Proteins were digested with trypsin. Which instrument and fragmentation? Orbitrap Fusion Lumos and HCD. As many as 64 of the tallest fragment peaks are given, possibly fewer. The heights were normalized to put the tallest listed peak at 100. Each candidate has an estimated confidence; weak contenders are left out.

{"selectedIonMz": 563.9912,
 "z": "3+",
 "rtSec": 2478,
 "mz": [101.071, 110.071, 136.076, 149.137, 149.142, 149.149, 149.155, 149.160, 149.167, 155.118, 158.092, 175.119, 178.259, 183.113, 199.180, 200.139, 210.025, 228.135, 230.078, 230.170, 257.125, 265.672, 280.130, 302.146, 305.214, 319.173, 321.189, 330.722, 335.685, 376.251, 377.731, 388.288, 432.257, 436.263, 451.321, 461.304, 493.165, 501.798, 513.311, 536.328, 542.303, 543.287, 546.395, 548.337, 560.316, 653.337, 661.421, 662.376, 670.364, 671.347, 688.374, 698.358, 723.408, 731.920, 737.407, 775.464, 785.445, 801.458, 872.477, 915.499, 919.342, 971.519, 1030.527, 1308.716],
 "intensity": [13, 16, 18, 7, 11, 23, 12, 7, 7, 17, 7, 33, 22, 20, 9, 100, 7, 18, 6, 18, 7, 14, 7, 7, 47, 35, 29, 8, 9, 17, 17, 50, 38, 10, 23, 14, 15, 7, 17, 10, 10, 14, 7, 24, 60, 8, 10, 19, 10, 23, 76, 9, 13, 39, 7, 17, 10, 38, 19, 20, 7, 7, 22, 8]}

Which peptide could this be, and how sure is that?
NIK[+304.2071]DNLQQISGR (prob. 0.99)

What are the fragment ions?
101.071	immonium Q
158.092	y1-NH3+
175.119	y1+
200.139	a2+
228.135	b2+
230.078	internal-DN
257.125	internal-QQ
302.146	y3-NH3+
305.214	intact tag
319.173	y3+
330.722	b3++
335.685	y6-H2O++
432.257	y4+
501.798	b6++
542.303	y5-H2O+
543.287	y5-NH3+
546.395	internal-IK[+304.2071]
548.337	internal-K[+304.2071]D
560.316	y5+
661.421	internal-IK[+304.2071]D
662.376	internal-K[+304.2071]DN
670.364	y6-H2O+
671.347	y6-NH3+
688.374	y6+
723.408	y10-NH3++
731.920	y10++
775.464	b4+
801.458	y7+
872.477	b5-NH3+
915.499	y8+
1030.527	y9+

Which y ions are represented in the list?
y1, y3, y4, y5, y6, y7, y8, y9 and y10.

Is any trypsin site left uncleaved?
Missed after K3; count 1.